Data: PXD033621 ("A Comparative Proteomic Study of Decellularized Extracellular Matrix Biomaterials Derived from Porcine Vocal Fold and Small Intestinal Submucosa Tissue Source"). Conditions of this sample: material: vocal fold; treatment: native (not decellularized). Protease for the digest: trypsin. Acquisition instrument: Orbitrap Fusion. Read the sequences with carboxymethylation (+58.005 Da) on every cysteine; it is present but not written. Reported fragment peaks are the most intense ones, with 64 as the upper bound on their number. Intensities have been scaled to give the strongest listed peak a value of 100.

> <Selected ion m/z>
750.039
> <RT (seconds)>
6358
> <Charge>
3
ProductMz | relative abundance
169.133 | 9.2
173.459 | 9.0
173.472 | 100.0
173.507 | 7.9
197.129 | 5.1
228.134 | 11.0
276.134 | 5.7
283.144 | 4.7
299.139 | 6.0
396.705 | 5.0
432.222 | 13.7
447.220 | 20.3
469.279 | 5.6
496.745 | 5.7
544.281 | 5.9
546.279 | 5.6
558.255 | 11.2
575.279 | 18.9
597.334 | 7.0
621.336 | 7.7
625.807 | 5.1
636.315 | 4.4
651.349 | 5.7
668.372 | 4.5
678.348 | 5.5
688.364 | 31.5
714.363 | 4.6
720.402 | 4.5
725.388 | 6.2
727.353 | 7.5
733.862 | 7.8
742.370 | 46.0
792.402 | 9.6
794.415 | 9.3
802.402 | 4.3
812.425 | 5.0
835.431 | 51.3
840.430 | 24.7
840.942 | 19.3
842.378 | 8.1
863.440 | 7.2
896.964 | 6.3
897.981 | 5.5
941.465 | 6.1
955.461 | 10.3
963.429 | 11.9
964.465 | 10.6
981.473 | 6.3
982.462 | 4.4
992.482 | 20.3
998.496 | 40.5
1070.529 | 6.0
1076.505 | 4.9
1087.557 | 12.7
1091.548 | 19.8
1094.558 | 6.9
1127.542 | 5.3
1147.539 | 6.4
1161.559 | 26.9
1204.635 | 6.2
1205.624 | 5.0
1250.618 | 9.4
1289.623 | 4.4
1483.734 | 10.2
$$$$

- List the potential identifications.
  LNLQQAGSFQYYFLQGNEK
Conf.: very high

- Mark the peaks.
  228.134 (b2); 447.220 (y4); 469.279 (b4); 558.255 (y5-NH3); 575.279 (y5); 597.334 (b5); 636.315 (y10-H2O(2+)); 651.349 (b6-NH3); 668.372 (b6); 688.364 (y6); 725.388 (b7); 794.415 (b8-H2O); 812.425 (b8); 835.431 (y7); 981.473 (y8-NH3); 998.496 (y8); 1070.529 (b10-NH3); 1087.557 (b10); 1161.559 (y9); 1250.618 (b11); 1289.623 (y10)